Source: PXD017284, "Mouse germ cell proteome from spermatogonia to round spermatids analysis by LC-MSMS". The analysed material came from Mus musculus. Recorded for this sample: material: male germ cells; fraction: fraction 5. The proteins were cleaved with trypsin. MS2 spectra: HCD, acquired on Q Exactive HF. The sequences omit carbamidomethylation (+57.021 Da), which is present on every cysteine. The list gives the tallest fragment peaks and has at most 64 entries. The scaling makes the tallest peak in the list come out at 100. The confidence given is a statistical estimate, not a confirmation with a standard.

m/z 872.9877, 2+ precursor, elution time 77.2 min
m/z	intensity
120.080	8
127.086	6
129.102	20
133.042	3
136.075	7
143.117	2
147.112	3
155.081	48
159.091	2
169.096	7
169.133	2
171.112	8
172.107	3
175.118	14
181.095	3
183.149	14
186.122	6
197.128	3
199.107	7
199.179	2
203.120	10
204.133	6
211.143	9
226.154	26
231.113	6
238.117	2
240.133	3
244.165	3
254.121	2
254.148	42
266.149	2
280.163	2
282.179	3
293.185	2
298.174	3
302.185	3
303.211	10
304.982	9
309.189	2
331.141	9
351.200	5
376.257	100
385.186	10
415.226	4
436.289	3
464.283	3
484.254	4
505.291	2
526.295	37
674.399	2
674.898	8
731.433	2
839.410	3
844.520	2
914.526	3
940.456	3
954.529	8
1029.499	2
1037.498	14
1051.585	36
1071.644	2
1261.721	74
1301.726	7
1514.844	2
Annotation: [(1261.721, "y11+"), (254.148, "internal-VPG"), (526.295, "y9++"), (1051.585, "y9+"), (175.118, "y1+"), (203.120, "a2+"), (385.186, "b4+"), (954.529, "y8+"), (231.113, "b2+"), (351.200, "internal-PGVP"), (484.254, "b5+"), (464.283, "internal-PGVPL"), (1514.844, "y14+")]
Putative IDs:
  MVPGVPLPPEIQLAQR (prob. 90%)
Mods: none
Precursor error: -5.6 ppm
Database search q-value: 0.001
Taxon: Mus musculus